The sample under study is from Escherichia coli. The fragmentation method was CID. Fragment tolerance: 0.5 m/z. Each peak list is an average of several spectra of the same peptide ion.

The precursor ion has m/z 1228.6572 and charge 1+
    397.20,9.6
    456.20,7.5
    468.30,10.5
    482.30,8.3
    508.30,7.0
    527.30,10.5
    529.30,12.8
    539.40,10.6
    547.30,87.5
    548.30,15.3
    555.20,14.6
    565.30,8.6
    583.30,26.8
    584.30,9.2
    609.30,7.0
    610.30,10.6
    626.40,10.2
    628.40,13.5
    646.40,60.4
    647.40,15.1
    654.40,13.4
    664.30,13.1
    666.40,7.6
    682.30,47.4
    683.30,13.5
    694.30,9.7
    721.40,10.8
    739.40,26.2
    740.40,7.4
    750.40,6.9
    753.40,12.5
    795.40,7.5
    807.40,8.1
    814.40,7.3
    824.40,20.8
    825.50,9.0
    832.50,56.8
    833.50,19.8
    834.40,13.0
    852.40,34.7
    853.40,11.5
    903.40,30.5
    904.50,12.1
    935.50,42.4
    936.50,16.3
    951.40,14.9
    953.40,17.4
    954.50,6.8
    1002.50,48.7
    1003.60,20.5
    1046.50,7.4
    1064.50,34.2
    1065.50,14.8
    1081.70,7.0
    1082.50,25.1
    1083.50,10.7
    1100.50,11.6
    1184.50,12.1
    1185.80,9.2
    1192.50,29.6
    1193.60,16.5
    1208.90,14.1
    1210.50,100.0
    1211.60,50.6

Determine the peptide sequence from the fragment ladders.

The precursor at m/z 1228.6572, charge 1+, has a neutral mass of 1227.650 Da.

y ladder, read from the C-terminal end, beginning with water plus a proton (19.018):
y? 547.30: +528.28 = a gap (residues unknown)
y? 646.40: +99.10 = V
y? 832.50: +186.10 = W
y? 903.40: +70.90 = A
y? 1002.50: +99.10 = V
From the final y ion to the full peptide (MH+): 226.16 = a gap consistent with E + P, or L/I + L/I

From the N-terminus, the b series, with one proton (1.007) as its origin:
b? 397.20: +396.19 = a gap (residues unknown)
b? 583.30: +186.10 = W
b? 682.30: +99.00 = V
b? 739.40: +57.10 = G
b? 852.40: +113.00 = L/I
b? 953.40: +101.00 = T
b? 1082.50: +129.10 = E
Delta (MH+ - H2O - last b): 128.15 = K/Q

Sequence with mass gaps: [226.16]VAWVGLTE(K/Q). L = Leu or Ile.

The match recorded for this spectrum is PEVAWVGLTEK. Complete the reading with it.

226.16: PE, 226.095 by calculation
The whole peptide comes to 1227.650 Da, against 1227.650 measured.

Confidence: very high, 99%
Assigned peaks:
b4+: 397.20
y5-H2O+: 529.30
y5+: 547.30
y5+ isotope: 548.30
a5+: 555.20
b5-H2O+: 565.30
b5+: 583.30
b5+ isotope: 584.30
y6-H2O+: 628.40
y6+: 646.40
y6+ isotope: 647.40
a6+: 654.40
b6-H2O+: 664.30
b6+: 682.30
b6+ isotope: 683.30
b7-H2O+: 721.40
b7+: 739.40
b7+ isotope: 740.40
a8+: 824.40
y7+: 832.50
y7+ isotope: 833.50
b8+: 852.40
b8+ isotope: 853.40
y8+: 903.40
y8+ isotope: 904.50
b9-H2O+: 935.50
b9-H2O+ isotope: 936.50
b9+: 953.40
b9+ isotope: 954.50
y9+: 1002.50
y9+ isotope: 1003.60
b10-H2O+: 1064.50
b10-H2O+ isotope: 1065.50
b10+: 1082.50
b10+ isotope: 1083.50
prec-H2O+: 1210.50